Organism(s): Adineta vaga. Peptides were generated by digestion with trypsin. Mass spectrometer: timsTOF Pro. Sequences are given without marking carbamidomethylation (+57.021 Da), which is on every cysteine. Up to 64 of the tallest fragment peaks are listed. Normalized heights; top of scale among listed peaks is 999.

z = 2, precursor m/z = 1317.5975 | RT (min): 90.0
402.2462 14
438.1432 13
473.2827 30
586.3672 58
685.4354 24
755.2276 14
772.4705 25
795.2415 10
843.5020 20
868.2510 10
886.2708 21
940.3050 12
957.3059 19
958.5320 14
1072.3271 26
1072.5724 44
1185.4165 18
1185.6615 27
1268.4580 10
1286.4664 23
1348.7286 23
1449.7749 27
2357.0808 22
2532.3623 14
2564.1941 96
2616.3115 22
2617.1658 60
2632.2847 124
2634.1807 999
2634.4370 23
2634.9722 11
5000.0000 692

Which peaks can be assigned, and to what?
  402.2462 y3 +NLR
  473.2827 y4 +A
  586.3672 y5 +L
  685.4354 y6 +V
  772.4705 y7 +S
  843.5020 y8 +A
  958.5320 y9 +D
  1072.5724 y10 +N
  1185.6615 y11 +L
  1348.7286 y12 +Y
  1449.7749 y13 +T
  2357.0808 y21
  438.1432 b3 +YNC
  755.2276 b6 +SDD
  886.2708 b7 +M
  957.3059 b8 +A
  1072.3271 b9 +D
  1185.4165 b10 +L
  1286.4664 b11 +T
  868.2510 b7-H2O
  1268.4580 b11-H2O
  2634.1807 parent

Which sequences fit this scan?
- YNCSDDMADLTYLNDASVLANLR, probability 99%